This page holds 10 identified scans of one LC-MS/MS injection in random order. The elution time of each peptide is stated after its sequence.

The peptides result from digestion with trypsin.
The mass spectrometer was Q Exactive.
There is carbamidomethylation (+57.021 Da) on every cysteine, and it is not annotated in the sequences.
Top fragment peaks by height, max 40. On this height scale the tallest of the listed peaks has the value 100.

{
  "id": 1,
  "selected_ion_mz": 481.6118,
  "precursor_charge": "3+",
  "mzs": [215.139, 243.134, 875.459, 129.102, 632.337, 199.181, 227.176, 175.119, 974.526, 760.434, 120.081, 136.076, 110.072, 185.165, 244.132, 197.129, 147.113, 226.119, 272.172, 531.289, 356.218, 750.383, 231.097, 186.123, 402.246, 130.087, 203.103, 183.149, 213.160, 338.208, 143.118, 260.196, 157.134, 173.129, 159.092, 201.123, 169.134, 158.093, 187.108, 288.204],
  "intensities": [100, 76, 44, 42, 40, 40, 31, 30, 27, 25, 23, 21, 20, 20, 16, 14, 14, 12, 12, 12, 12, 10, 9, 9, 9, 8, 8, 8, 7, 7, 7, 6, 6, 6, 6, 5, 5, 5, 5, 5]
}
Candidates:
#1 IELLVDKTENLR 99%
Fragment assignments:
175.119  y1 +R
288.204  y2 +L
402.246  y3 +N
531.289  y4 +E
632.337  y5 +T
760.434  y6 +K
875.459  y7 +D
974.526  y8 +V
243.134  b2 +IE
356.218  b3 +L
158.093  y1-NH3
338.208  b3-H2O
215.139  a2
185.165  internal-LV-CO
199.181  internal-LL-CO
203.103  internal-TE-CO
213.160  internal-LV
227.176  internal-LL
231.097  internal-TE
244.132  internal-DK
RT: 20.4 min

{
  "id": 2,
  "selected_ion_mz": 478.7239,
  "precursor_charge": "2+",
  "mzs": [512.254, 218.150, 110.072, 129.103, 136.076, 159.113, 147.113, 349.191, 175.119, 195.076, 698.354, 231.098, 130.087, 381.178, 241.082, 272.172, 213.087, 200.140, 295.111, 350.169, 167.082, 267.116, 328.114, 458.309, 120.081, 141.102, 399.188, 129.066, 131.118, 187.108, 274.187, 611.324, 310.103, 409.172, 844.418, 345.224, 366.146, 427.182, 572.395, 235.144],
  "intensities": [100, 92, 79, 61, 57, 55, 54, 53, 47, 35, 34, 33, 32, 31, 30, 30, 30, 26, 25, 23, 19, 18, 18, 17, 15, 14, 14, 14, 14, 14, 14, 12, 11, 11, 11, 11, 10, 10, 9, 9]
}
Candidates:
#1 EESVYMAK 99%
Fragment assignments:
147.113  y1 +K
218.150  y2 +A
349.191  y3 +M
512.254  y4 +Y
611.324  y5 +V
698.354  y6 +S
129.103  y1-H2O
130.087  y1-NH3
200.140  y2-H2O
241.082  b2-H2O
328.114  b3-H2O
427.182  b4-H2O
231.098  a2
159.113  internal-SV-CO
187.108  internal-SV
267.116  internal-YM-CO
295.111  internal-YM
350.169  internal-SVY
366.146  internal-YMA
136.076  imm. Y
RT: 9.5 min

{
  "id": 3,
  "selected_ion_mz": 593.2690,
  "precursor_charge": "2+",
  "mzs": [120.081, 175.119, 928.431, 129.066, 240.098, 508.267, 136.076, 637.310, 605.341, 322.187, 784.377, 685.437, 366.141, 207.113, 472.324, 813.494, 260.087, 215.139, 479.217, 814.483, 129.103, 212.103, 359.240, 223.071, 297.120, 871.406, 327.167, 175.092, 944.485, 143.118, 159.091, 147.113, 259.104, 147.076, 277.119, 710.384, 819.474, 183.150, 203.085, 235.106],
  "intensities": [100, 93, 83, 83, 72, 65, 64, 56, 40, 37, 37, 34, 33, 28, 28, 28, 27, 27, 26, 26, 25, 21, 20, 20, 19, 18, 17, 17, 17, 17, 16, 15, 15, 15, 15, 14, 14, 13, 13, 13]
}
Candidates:
#1 EQGSFEWFR 99%
Fragment assignments:
175.119  y1 +R
322.187  y2 +F
508.267  y3 +W
637.310  y4 +E
784.377  y5 +F
871.406  y6 +S
928.431  y7 +G
240.098  b2-H2O
297.120  b3-H2O
207.113  internal-SF-CO
235.106  internal-SF
277.119  internal-FE
120.081  imm. F
159.091  imm. W
RT: 26.6 min

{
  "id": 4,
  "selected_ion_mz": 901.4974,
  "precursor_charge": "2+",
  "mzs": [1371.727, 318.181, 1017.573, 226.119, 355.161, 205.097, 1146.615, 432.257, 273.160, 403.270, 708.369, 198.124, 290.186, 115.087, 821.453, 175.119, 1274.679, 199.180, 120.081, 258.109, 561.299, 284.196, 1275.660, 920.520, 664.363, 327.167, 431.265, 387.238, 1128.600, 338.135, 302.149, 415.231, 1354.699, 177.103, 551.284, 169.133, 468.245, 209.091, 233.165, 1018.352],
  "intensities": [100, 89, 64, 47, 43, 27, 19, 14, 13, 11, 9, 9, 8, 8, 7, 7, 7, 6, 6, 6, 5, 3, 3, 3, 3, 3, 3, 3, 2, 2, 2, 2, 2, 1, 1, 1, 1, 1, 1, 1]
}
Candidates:
#1 FGIIPQEPVLFEGTVR 99%
Fragment assignments:
175.119  y1 +R
432.257  y4 +GTV
561.299  y5 +E
708.369  y6 +F
821.453  y7 +L
920.520  y8 +V
1017.573  y9 +P
1146.615  y10 +E
1274.679  y11 +Q
1371.727  y12 +P
205.097  b2 +FG
318.181  b3 +I
431.265  b4 +I
415.231  y4-NH3
1128.600  y10-H2O
1354.699  y12-NH3
177.103  a2
290.186  a3
403.270  a4
198.124  internal-PQ-CO
226.119  internal-PQ
258.109  internal-QE
284.196  internal-GII
355.161  internal-PQE
468.245  internal-IPQE
551.284  internal-PQEPV
664.363  internal-PQEPVL
120.081  imm. F
RT: 35.7 min

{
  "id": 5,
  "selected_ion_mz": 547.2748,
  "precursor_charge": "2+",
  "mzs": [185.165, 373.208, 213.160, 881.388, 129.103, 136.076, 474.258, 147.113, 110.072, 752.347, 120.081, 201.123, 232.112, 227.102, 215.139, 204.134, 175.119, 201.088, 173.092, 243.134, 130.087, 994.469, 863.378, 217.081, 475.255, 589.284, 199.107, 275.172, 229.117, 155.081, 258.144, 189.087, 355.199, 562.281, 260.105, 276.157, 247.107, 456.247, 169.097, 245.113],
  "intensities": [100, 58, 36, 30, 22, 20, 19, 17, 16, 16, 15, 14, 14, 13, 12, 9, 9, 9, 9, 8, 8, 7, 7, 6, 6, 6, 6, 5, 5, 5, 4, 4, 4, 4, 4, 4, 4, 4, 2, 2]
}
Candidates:
#1 VLEYDTPEK 99%
Fragment assignments:
147.113  y1 +K
276.157  y2 +E
373.208  y3 +P
474.258  y4 +T
589.284  y5 +D
752.347  y6 +Y
881.388  y7 +E
994.469  y8 +L
213.160  b2 +VL
129.103  y1-H2O
130.087  y1-NH3
258.144  y2-H2O
355.199  y3-H2O
456.247  y4-H2O
229.117  y4-NH3²⁺
863.378  y7-H2O
185.165  a2
189.087  internal-DT-CO
199.107  internal-TP
215.139  internal-LE-CO
217.081  internal-DT
227.102  internal-PE
243.134  internal-LE
136.076  imm. Y
RT: 13.0 min

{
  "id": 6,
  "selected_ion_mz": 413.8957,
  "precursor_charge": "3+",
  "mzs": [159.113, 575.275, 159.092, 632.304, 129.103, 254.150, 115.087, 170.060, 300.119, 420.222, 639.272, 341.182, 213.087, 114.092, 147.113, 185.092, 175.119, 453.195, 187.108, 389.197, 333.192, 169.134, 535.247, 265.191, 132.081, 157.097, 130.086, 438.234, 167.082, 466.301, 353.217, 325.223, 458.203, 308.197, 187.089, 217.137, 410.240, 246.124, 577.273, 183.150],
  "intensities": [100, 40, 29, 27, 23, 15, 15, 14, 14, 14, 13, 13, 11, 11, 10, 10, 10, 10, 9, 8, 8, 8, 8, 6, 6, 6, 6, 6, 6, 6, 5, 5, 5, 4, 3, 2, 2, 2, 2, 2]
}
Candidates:
#1 VKPSPVPDSWK 99%
Fragment assignments:
147.113  y1 +K
333.192  y2 +W
420.222  y3 +S
535.247  y4 +D
632.304  y5 +P
325.223  b3 +VKP
353.217  b7²⁺
129.103  y1-H2O
130.086  y1-NH3
308.197  b3-NH3
300.119  internal-PDS
410.240  internal-KPSP
159.092  imm. W
RT: 13.5 min

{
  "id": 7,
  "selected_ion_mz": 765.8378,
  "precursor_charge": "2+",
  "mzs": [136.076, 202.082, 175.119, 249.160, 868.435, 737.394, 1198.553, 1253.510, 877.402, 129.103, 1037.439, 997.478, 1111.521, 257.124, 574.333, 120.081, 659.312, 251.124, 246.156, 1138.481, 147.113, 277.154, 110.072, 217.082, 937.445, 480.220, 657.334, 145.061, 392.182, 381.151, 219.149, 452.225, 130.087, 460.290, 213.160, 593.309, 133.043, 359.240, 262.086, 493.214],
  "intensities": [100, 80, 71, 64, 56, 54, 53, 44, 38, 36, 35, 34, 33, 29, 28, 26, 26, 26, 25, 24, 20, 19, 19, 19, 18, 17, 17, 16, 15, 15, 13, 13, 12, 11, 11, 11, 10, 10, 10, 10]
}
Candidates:
#1 SGGMSNEMYNTIAR 99%
Fragment assignments:
175.119  y1 +R
246.156  y2 +A
359.240  y3 +I
460.290  y4 +T
574.333  y5 +N
737.394  y6 +Y
868.435  y7 +M
997.478  y8 +E
1111.521  y9 +N
1198.553  y10 +S
145.061  b2 +SG
202.082  b3 +G
136.076  imm. Y
RT: 19.4 min

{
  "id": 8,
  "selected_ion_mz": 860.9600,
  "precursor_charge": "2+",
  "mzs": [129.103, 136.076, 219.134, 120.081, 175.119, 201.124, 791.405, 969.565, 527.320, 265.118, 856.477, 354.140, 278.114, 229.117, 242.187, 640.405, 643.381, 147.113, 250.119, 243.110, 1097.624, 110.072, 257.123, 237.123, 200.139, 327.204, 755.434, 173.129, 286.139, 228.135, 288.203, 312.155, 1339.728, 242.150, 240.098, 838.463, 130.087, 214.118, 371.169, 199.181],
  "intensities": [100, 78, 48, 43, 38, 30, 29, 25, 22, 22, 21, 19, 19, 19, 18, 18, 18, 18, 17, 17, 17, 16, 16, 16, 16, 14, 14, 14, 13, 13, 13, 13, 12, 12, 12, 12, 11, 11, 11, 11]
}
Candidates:
#1 LKGLDIDTIQQNYTV 99%
Fragment assignments:
219.134  y2 +TV
242.187  b2 +LK
527.320  b5 +GLD
640.405  b6 +I
755.434  b7 +D
856.477  b8 +T
969.565  b9 +I
1097.624  b10 +Q
1339.728  b12 +QN
201.124  y2-H2O
838.463  b8-H2O
286.139  internal-GLD
371.169  internal-QQN
136.076  imm. Y
RT: 29.3 min

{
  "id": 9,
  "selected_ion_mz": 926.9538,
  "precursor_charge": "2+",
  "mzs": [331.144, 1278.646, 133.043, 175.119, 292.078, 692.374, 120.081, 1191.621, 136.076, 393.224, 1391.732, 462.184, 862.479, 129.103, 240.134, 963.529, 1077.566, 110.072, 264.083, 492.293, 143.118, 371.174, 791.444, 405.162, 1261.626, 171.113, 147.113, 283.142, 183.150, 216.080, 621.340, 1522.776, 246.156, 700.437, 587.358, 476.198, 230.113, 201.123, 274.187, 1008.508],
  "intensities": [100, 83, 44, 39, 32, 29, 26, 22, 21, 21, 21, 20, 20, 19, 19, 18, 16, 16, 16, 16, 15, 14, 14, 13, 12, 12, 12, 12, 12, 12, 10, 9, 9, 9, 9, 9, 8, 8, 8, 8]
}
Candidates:
#1 AVCMISNNTAVAEVFAR 99%
Fragment assignments:
175.119  y1 +R
246.156  y2 +A
393.224  y3 +F
492.293  y4 +V
621.340  y5 +E
692.374  y6 +A
791.444  y7 +V
862.479  y8 +A
963.529  y9 +T
1077.566  y10 +N
1191.621  y11 +N
1278.646  y12 +S
1391.732  y13 +I
1522.776  y14 +M
171.113  b2 +AV
331.144  b3 +C
462.184  b4 +M
1261.626  y12-NH3
143.118  a2
201.123  internal-IS
264.083  internal-CM-CO
292.078  internal-CM
405.162  internal-CMI
120.081  imm. F
133.043  imm. C(cam)
RT: 29.0 min

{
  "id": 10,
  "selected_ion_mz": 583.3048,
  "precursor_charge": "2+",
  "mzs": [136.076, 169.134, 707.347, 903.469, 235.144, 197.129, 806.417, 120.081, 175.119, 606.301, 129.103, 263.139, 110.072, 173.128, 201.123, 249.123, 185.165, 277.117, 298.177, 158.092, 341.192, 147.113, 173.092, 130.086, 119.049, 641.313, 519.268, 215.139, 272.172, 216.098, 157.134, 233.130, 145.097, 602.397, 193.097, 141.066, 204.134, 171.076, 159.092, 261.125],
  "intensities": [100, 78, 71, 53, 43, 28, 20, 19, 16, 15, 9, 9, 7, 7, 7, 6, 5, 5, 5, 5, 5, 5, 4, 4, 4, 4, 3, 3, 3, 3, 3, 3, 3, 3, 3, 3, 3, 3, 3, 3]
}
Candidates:
#1 VYPVTSSWAR 99%
Fragment assignments:
175.119  y1 +R
519.268  y4 +SWA
606.301  y5 +S
707.347  y6 +T
806.417  y7 +V
903.469  y8 +P
263.139  b2 +VY
158.092  y1-NH3
235.144  a2
169.134  internal-PV-CO
173.128  internal-VT-CO
197.129  internal-PV
201.123  internal-VT
233.130  internal-YP-CO
261.125  internal-YP
298.177  internal-PVT
136.076  imm. Y
159.092  imm. W
RT: 19.2 min